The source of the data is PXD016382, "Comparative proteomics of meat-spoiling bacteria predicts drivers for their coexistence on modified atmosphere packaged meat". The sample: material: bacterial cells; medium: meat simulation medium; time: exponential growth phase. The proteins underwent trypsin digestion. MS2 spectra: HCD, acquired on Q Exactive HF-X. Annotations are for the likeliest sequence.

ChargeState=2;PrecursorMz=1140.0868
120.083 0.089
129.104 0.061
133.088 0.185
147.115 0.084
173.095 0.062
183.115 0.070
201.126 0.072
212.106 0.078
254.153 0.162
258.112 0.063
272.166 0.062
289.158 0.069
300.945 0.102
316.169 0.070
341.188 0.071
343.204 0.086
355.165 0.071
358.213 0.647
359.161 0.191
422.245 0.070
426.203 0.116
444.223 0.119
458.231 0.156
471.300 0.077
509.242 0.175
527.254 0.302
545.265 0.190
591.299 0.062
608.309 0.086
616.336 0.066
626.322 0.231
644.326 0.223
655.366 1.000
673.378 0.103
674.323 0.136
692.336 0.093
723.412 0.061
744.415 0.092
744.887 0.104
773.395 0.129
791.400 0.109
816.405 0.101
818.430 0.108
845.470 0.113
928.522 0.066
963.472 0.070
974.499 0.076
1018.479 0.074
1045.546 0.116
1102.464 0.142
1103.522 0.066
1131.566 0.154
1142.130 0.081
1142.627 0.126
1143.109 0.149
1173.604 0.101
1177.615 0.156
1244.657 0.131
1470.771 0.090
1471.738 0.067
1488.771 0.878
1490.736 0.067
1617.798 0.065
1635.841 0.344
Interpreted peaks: {"y1": 147.115, "y3": 358.213, "y4": 471.300, "y5": 673.378, "y6": 744.415, "y7": 845.470, "y8": 974.499, "y9": 1045.546, "y10": 1173.604, "y11": 1244.657, "y13": 1488.771, "y13(2+)": 744.887, "y14": 1635.841, "y14(2+)": 818.430, "b2": 201.126, "b3": 272.166, "b4": 343.204, "b5": 458.231, "b6": 545.265, "b8": 791.400, "y1-H2O": 129.104, "y3-NH3": 341.188, "y13-H2O": 1470.771, "y13-NH3": 1471.738, "b2-H2O": 183.115, "b3-H2O": 254.153, "b6-H2O": 527.254, "b7-H2O": 626.322, "b8-H2O": 773.395, "precursor-NH3(2+)": 1131.566, "int(TA)": 173.095, "int(PN)": 212.106, "int(AAD)": 258.112, "int(W(ox)L)": 316.169, "int(TAAD)": 359.161, "F immonium": 120.083}
Assignment: VTAADSVFPFAQAETAW(ox)LPNK (fairly confident)
Modifications: oxidation on W17
Theoretical neutral mass: 2278.1270 Da
Backbone bonds with an ion: 17 of 20
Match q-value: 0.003